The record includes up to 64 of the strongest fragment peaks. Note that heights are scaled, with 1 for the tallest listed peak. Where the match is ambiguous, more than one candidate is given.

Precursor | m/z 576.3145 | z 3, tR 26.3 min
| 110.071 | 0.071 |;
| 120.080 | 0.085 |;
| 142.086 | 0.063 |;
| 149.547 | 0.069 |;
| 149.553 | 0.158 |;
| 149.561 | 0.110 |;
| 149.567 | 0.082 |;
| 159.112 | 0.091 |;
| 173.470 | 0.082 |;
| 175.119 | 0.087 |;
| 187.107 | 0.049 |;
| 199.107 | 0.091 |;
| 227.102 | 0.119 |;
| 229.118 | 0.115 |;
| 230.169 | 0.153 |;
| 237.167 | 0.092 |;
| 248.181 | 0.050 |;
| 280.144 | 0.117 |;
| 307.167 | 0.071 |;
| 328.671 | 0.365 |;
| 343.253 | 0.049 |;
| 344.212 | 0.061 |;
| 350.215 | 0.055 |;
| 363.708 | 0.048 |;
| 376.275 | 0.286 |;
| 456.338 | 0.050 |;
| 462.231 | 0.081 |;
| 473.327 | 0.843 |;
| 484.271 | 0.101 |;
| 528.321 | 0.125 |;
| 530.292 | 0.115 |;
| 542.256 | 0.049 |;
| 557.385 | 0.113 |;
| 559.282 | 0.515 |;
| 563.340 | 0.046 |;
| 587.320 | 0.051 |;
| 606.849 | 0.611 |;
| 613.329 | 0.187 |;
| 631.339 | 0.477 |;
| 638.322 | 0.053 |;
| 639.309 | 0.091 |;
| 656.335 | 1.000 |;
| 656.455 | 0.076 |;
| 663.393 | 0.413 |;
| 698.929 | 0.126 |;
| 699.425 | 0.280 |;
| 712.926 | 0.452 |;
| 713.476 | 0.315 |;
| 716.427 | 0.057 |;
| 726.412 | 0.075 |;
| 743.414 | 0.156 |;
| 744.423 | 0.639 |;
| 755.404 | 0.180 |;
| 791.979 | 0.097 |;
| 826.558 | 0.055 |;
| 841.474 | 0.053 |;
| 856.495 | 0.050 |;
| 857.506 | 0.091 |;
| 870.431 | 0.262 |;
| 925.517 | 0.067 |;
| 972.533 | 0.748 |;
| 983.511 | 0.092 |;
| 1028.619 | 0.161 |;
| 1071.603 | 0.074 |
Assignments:
175.119 y(1)
462.231 y(4)
559.282 y(5)
280.144 y(5)++
656.335 y(6)
328.671 y(6)++
755.404 y(7)
870.431 y(8)
983.511 y(9)
344.212 b(1)
530.292 b(2)
631.339 b(3)
744.423 b(4)
857.506 b(5)
972.533 b(6)
1071.603 b(7)
542.256 y(5)-NH3
638.322 y(6)-H2O
639.309 y(6)-NH3
613.329 b(3)-H2O
726.412 b(4)-H2O
716.427 a(4)
229.118 int. ID
230.169 whole tag
Best candidate: (+229.16)-NWTIIDVPPGTER [very strong, 99%]
Modified residues: a TMT 6/10/11-plex tag on the N-terminus | Elemental formula: C75[13C]4H124N19[15N]O23 | Monoisotopic mass: 1725.9253 Da | Explained intensity: 49% | Bond coverage: 10 of 12 | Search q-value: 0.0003 | Organism: Chaetomium thermophilum | Measured neutral mass: 1725.922 Da | Order not fixed by the main ion series: G10-E12
Probable second peptide in the scan: (+229.16)-LLTVGISDPEPK(+229.16) (3+, m/z 576.35): y(1) 376.275, b(2) 456.338, y(2) 473.327, b(3) 557.385, b(4) 656.455, y(4) 699.425, b(5) 713.476, b(6) 826.558, b(8) 1028.619

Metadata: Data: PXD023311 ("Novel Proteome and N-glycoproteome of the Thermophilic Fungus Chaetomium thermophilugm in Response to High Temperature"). Source organism: Thermochaetoides thermophila. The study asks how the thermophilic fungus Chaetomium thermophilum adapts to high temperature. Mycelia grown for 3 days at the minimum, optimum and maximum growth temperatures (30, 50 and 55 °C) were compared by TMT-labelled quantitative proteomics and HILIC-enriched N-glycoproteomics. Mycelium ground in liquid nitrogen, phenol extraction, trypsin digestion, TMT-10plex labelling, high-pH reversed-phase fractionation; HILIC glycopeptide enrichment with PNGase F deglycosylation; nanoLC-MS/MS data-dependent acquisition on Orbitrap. Conditions of this sample: strain: CGMCC 3.17990; material: mycelium; medium: CCM medium; time: 3 days growth; temperature: 30, 50 and 55 °C mixed in one TMT set; fraction: 4. Digestion enzyme: trypsin. Instrument used: Q Exactive Plus. Fragmentation used: HCD.